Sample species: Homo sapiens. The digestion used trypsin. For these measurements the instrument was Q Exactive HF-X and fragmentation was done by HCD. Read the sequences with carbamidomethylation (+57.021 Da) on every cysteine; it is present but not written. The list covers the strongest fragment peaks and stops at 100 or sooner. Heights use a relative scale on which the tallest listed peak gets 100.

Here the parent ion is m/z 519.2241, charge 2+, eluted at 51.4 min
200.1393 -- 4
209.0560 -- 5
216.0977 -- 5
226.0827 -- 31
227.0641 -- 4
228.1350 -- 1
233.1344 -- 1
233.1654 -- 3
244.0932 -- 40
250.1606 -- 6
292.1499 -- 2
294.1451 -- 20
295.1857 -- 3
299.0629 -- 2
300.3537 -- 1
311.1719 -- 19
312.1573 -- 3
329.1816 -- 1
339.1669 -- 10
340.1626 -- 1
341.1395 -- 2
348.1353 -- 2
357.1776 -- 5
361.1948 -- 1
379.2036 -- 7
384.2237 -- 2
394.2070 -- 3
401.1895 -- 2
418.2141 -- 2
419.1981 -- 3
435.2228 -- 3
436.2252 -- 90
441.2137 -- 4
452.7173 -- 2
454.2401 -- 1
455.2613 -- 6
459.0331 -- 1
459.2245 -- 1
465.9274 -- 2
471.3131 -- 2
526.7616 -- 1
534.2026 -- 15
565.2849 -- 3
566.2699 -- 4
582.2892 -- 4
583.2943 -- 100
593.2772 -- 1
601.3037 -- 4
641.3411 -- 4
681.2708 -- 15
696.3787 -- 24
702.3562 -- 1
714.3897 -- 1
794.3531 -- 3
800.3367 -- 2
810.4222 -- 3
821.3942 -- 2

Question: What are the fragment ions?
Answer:
* 200.1393 = int NI-CO
* 216.0977 = a2
* 226.0827 = b2-H2O
* 227.0641 = b2-NH3
* 228.1350 = int NI
* 244.0932 = b2
* 250.1606 = y2-H3PO4
* 292.1499 = y5-H3PO4^2
* 329.1816 = a3
* 339.1669 = b3-H2O
* 341.1395 = y5^2
* 348.1353 = y2
* 357.1776 = b3
* 379.2036 = y3-H3PO4
* 436.2252 = y4-H3PO4
* 534.2026 = y4
* 583.2943 = y5-H3PO4
* 681.2708 = y5
* 696.3787 = y6-H3PO4
* 794.3531 = y6
* 810.4222 = y7-H3PO4

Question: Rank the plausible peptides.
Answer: ENIFGES[+79.9663]R[+6.0201]
Assignment confidence: very high

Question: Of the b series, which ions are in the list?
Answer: b2 and b3.

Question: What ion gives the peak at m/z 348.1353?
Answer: Ion: y2. m/z: 348.1353. Corresponds to the last 2 residues (SR), charge 1+.

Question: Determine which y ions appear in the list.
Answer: y2, y4, y5 and y6.

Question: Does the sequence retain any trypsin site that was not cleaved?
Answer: Missed cleavages: none.